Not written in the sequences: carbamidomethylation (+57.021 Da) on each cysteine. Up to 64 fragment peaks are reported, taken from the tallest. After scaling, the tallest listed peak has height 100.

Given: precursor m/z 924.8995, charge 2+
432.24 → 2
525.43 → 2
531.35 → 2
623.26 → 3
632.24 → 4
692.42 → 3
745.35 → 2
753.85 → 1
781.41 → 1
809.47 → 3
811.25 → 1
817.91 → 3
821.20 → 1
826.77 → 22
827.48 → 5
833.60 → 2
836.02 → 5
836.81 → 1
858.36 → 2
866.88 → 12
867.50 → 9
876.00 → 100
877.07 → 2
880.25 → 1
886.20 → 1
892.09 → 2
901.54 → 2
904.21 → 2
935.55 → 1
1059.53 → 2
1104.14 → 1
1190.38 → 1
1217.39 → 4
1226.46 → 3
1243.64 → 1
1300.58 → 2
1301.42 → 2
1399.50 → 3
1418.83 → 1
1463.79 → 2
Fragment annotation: 432.24 y3 +QER, 632.24 y5 +TV, 745.35 y6 +L, 1226.46 y10, 623.26 b5, 1217.39 b10, 1243.64 y11-H3PO4, 692.42 b6-H3PO4, 821.20 b7-H3PO4, 1399.50 b12-H2O, 876.00 precursor-H3PO4++
Interpretation: LRS(+79.97)ADS(+79.97)ENALTVQER
Confidence: very high
Elemental formula: C68H119N23O33P2; Theoretical neutral mass: 1847.7816 Da; Precursor error: +1.5 ppm; Bond coverage: 4 of 14; Neutral mass: 1847.784 Da; Residues the ladder does not order: L1-D5, S6-A9, T11-V12, Q13-R15

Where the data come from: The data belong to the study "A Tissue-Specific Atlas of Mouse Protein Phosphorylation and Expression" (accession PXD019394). The material is from Mus musculus. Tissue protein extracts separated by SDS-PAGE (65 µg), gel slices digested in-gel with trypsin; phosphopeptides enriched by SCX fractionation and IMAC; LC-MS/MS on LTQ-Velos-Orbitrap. Sample conditions: run type: fraction series; material: testis; extract: phosphopeptides, SCX-IMAC enrichment; fraction: 5. Proteins were proteolysed with trypsin. Precursor fragmentation: CID. Fragments were measured at unit resolution, so match them within 0.5 m/z.